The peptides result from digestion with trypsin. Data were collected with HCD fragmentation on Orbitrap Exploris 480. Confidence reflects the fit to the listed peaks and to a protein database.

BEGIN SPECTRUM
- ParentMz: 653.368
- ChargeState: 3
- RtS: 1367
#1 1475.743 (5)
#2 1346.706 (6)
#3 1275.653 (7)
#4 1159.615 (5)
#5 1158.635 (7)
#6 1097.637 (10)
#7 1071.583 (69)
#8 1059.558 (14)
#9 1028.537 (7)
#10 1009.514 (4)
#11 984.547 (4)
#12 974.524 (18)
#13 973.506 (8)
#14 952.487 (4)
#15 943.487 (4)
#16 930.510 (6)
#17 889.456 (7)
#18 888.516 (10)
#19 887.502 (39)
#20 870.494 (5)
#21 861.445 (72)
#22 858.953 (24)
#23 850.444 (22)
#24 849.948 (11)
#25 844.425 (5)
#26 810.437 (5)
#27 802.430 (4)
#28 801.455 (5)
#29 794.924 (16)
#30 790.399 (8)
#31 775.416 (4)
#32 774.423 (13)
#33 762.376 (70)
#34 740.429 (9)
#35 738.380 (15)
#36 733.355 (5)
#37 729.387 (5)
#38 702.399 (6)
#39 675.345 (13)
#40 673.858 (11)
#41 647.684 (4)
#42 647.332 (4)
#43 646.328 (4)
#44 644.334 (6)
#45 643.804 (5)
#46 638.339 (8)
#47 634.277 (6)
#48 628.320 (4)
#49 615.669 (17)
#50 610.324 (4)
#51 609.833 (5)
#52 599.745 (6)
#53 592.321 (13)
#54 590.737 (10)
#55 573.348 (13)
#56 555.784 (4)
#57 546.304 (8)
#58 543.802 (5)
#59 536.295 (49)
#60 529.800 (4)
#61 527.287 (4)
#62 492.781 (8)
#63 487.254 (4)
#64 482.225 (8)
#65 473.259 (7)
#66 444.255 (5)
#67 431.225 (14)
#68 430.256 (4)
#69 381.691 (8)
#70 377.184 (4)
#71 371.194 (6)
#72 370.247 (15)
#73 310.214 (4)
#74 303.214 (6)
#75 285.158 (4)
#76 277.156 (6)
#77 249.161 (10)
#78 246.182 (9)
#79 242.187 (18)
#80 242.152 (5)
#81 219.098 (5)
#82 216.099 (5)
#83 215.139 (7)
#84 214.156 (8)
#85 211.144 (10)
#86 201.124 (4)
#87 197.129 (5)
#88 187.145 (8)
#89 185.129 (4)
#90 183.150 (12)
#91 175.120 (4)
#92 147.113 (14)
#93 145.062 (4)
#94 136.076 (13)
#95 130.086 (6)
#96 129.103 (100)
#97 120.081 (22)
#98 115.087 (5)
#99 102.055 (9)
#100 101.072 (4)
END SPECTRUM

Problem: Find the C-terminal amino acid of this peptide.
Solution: Lysine (K).

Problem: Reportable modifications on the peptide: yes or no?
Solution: None to report.

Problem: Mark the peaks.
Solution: 147.113 (y1+), 303.214 (y2+), 546.304 (y4+), 675.345 (y5+), 762.376 (y6+), 381.691 (y6++), 861.445 (y7+), 431.225 (y7++), 974.524 (y8+), 1071.583 (y9+), 536.295 (y9++), 609.833 (y10++), 638.339 (y11++), 1346.706 (y12+), 673.858 (y12++), 1475.743 (y13+), 738.380 (y13++), 794.924 (y14++), 858.953 (y15++), 615.669 (y16+++), 242.187 (b2+), 370.247 (b3+), 740.429 (b7+), 887.502 (b8+), 444.255 (b8++), 984.547 (b9+), 492.781 (b9++), 1097.637 (b10+), 129.103 (y1-H2O+), 130.086 (y1-NH3+), 844.425 (y7-NH3+), 527.287 (y9-H2O++), 849.948 (y15-H2O++), 850.444 (y15-NH3++), 647.684 (prec-NH3+++), 183.150 (int. PI-CO), 211.144 (int. PI), 214.156 (int. QI-CO), 242.152 (int. QI), 310.214 (int. PIV), 371.194 (int. QIE), 101.072 (Imm-Q), 102.055 (Imm-E), 120.081 (Imm-F)

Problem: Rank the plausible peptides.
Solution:
* IKQIEAGFPIVSENERK	0.99